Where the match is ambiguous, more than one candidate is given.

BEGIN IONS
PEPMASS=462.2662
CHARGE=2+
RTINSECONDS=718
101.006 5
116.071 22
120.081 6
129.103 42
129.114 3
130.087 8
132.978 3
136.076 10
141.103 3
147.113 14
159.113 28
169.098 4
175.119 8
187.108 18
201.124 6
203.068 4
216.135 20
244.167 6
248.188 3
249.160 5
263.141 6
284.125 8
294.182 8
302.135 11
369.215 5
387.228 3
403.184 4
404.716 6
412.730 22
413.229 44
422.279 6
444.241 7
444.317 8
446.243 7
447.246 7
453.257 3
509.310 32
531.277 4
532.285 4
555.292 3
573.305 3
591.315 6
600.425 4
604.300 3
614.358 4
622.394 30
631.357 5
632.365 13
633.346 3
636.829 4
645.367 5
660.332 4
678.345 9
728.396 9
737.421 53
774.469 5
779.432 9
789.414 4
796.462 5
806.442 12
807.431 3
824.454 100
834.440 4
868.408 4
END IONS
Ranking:
* VSDISKFK	0.99
PTMs: none | Mass error: +5.9 ppm | Matched intensity: 62% | Backbone bonds with an ion: 7 of 7 | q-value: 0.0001 | From protein: Alanine--tRNA ligase (alaS, P61710) | Location: 568-575 | Organism: Methanococcus maripaludis | Order not fixed by the main ion series: none
Assignments: [(120.08, "imm F"), (129.10, "y1-H2O"), (130.09, "y1-NH3"), (147.11, "y1"), (159.11, "a2"), (169.10, "b2-H2O"), (187.11, "b2"), (201.12, "internal IS"), (203.07, "internal SD"), (216.14, "internal SK"), (284.13, "b3-H2O"), (294.18, "y2"), (302.14, "b3"), (369.22, "y6 2+"), (403.18, "internal SDIS"), (412.73, "y7 2+"), (422.28, "y3"), (453.26, "parent-H2O 2+"), (509.31, "y4"), (622.39, "y5"), (737.42, "y6"), (806.44, "y7-H2O"), (807.43, "y7-NH3"), (824.45, "y7")]

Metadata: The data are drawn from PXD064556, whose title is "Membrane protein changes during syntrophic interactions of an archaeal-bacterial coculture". Organisms in this study: Nitratidesulfovibrio vulgaris str. Hildenborough and Methanococcus maripaludis S2. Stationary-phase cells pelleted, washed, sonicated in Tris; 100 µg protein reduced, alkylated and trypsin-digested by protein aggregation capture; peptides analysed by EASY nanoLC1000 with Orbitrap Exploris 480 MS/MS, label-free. The protein sample was treated with trypsin for digestion. Instrument: Orbitrap Exploris 480; fragmentation: HCD.